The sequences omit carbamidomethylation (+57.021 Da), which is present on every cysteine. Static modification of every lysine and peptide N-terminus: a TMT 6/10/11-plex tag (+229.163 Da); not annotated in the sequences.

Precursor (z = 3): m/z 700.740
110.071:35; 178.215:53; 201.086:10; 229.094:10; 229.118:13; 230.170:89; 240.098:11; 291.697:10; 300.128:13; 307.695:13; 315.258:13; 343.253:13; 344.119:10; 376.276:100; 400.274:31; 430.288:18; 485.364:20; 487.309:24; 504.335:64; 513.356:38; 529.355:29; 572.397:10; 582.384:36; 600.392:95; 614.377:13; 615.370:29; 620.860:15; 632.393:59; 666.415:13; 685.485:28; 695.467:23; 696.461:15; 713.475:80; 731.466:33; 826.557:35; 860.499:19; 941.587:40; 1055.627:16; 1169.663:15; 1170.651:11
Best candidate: LGISILN[Deamidated]GGNAEVQQK 99%
Mods: deamidation on N7
Formula: C86[13C]8H160N22[15N]2O29
Bonds covered: 14 of 15
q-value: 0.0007
Protein match: Ryanodine receptor 1 (Ryr1, E9PZQ0)
Precursor neutral mass: 2099.198 Da
Fragment assignments: 201.086 internal-AE; 229.094 internal-GGN; 229.118 internal-LN[Deamidated]; 230.170 intact tag; 300.128 internal-GGNA; 315.258 a1; 343.253 b1; 344.119 internal-N[Deamidated]GGN; 376.276 y1; 400.274 b2; 485.364 a3; 487.309 y2-NH3; 504.335 y2; 513.356 b3; 572.397 a4; 582.384 b4-H2O; 600.392 b4; 614.377 y3-H2O; 615.370 y3-NH3; 632.393 y3; 695.467 b5-H2O; 713.475 b5; 731.466 y4; 826.557 b6; 860.499 y5; 941.587 b7; 1055.627 b9; 1169.663 b10

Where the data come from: Material from Mus musculus was analysed. Sample conditions: run type: fraction series; material: tibialis anterior muscle. Enzyme: trypsin. Instrument = LTQ Orbitrap Elite; fragmentation = HCD.